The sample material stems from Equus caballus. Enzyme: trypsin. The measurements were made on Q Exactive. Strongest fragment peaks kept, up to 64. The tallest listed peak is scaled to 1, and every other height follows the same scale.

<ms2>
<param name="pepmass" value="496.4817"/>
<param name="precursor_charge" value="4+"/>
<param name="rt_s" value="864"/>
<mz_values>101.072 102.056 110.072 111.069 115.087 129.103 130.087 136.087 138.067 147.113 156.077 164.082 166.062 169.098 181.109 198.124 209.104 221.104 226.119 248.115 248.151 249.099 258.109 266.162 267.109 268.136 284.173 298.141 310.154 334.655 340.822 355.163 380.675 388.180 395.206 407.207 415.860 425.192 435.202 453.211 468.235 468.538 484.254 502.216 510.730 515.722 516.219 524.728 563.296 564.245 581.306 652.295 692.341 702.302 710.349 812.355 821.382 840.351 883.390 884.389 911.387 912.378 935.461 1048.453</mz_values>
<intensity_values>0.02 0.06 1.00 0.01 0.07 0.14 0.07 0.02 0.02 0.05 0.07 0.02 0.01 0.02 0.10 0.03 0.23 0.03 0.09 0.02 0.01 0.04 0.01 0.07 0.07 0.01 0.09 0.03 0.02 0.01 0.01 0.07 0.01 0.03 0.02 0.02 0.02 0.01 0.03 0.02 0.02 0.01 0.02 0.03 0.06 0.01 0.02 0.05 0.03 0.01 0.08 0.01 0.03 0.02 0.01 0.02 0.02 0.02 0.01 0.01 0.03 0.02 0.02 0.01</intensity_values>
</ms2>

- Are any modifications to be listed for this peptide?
  Negative.

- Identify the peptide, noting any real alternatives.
  HATKDDNEHPQEPAEHK
Probability: 99%
Could also be: -

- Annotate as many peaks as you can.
  147.113 y1
284.173 y2
484.254 y4
581.306 y5
710.349 y6
935.461 y8
468.235 y8^2
209.104 b2
310.154 b3
334.655 b6^2
911.387 b8
1048.453 b9
524.728 b9^2
425.192 b11^3
129.103 y1-18
130.087 y1-17
266.162 y2-18
395.206 y3-18
563.296 y5-18
692.341 y6-18
821.382 y7-17
268.136 b5-18^2
515.722 b9-18^2
516.219 b9-17^2
564.245 b10-18^2
181.109 a2
883.390 a8
169.098 int PA
198.124 int PQ-28
226.119 int PQ
249.099 int EH-18
258.109 int QE
267.109 int EH
298.141 int EPA
355.163 int PQE
435.202 int PAEH
652.295 int PQEPAE
101.072 immonium Q
102.056 immonium E
110.072 immonium H
884.389 a8 13C

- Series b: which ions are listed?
  b2, b3, b6, b8, b9 and b11.

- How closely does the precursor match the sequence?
  Using the theoretical m/z of 496.4792, one obtains an error of +5.0 ppm.